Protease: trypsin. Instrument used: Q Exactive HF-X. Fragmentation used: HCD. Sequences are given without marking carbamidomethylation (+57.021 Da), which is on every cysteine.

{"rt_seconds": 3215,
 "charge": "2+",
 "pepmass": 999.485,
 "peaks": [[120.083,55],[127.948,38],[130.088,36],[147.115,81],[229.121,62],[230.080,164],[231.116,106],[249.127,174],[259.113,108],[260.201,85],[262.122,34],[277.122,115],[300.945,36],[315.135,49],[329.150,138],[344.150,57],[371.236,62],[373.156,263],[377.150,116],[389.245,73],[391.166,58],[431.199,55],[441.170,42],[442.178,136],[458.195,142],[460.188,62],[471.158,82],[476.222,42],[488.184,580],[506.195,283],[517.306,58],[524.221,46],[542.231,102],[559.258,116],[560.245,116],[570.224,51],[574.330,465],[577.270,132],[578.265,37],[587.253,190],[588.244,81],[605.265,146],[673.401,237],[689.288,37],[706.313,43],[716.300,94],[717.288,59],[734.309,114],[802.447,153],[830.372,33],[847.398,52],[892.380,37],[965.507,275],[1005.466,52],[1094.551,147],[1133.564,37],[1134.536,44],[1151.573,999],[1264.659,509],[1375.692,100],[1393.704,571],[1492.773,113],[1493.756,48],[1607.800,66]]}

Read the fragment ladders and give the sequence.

For precursor m/z 999.485 and charge 2+: neutral mass 1996.955 Da.

y series, C-terminal residue first, counted from water plus a proton (19.018):
y1 147.115: +128.097 = K
y2 260.201: +113.086 = L/I
y3 389.245: +129.044 = E
y4 517.306: +128.061 = Q
y5 574.330: +57.024 = G
y6 673.401: +99.071 = V
y7 802.447: +129.046 = E
y8 965.507: +163.060 = Y
y9 1094.551: +129.044 = E
y10 1151.573: +57.022 = G
y11 1264.659: +113.086 = L/I
y12 1393.704: +129.045 = E
y13 1492.773: +99.069 = V
y14 1607.800: +115.027 = D
How far from the last y ion to MH+? 390.16 = an unresolved gap

Beginning at a proton (1.007), read the b ions from the N-terminus:
b2 277.122: +276.115 = a gap, perhaps E + F
b3 391.166: +114.044 = N
b4 506.195: +115.029 = D
b5 605.265: +99.070 = V
b6 734.309: +129.044 = E
b7 847.398: +113.089 = L/I

Combined: <276.115>NDVELGEYEVGQELK. These steps give only the mass of each gap. Leu and Ile weigh the same, so both are written L.

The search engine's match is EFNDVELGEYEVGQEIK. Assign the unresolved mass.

EF weighs 276.111, for the gap of 276.115.
The peptide's calculated mass is 1996.927 Da.

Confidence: almost certain, 99%
Fragment matches:
ion	m/z
Imm-F	120.083
y1-NH3	130.088
y1	147.115
internal-VE	229.121
internal-ND	230.080
a2	249.127
b2-H2O	259.113
y2	260.201
internal-FN	262.122
b2	277.122
internal-GQE	315.135
internal-NDV	329.150
internal-DVE	344.150
y3-H2O	371.236
b3-H2O	373.156
internal-FND	377.150
y3	389.245
b3	391.166
internal-NDVE	458.195
internal-FNDV	476.222
b4-H2O	488.184
b4	506.195
y4	517.306
y5	574.330
a5	577.270
b5-H2O	587.253
b5-NH3	588.244
b5	605.265
y6	673.401
a6	706.313
b6-H2O	716.300
b6-NH3	717.288
b6	734.309
y7	802.447
b7-NH3	830.372
b7	847.398
y8	965.507
y9	1094.551
y10-H2O	1133.564
y10	1151.573
y11	1264.659
y12-H2O	1375.692
y12	1393.704
y13	1492.773
y14	1607.800